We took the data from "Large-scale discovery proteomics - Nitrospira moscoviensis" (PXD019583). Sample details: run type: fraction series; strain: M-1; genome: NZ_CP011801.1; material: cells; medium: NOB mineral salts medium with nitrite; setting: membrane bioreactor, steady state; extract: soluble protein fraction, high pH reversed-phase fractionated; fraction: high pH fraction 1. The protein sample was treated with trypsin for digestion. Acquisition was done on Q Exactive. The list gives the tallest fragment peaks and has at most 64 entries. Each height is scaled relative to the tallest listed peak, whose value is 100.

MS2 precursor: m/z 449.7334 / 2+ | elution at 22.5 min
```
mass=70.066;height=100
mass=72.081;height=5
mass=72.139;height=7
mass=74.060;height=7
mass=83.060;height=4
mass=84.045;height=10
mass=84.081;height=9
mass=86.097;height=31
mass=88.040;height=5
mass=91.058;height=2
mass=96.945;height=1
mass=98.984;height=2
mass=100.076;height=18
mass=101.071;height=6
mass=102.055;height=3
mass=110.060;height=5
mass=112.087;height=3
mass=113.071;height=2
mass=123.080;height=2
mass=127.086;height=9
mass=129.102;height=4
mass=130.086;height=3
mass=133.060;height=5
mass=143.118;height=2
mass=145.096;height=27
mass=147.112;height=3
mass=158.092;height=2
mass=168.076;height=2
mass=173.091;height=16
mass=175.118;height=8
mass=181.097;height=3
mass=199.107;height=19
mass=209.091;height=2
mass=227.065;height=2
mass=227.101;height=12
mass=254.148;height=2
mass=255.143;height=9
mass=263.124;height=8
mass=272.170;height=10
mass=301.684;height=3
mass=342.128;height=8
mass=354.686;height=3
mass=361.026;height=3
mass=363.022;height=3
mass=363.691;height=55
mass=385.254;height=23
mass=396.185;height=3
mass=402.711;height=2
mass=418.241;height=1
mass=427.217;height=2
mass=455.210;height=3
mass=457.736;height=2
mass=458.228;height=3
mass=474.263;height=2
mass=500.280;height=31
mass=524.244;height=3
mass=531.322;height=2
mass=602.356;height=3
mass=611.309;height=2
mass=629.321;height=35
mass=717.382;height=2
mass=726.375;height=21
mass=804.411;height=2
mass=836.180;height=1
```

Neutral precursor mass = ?
897.452 Da. Working: subtract the proton mass 1.00728 from the m/z, then multiply by 2.

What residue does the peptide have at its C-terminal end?
Arginine (R)

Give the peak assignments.
70.066 immonium P, 74.060 immonium T, 84.045 immonium E-H2O, 86.097 immonium L/I, 88.040 immonium D, 102.055 immonium E, 112.087 immonium R-NH3, 145.096 a(2)+, 158.092 y(1)-NH3+, 173.091 b(2)+, 175.118 y(1)+, 181.097 internal-TP-H2O, 199.107 internal-TP, 209.091 internal-PE-H2O, 227.101 internal-PE, 255.143 y(2)-NH3+, 272.170 y(2)+, 342.128 internal-PED, 354.686 y(6)-H2O++, 363.691 y(6)++, 385.254 y(3)+, 455.210 internal-PEDL, 500.280 y(4)+, 611.309 y(5)-H2O+, 629.321 y(5)+, 726.375 y(6)+

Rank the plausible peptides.
* ATPEDLPR, very high, 99%
Further peaks fit a co-eluting peptide: QGLDQSDAIRDK (3+), giving 147.112 y(1)+, 418.241 y(3)+, 531.322 y(4)+, 602.356 y(5)+, 717.382 y(6)+, 804.411 y(7)+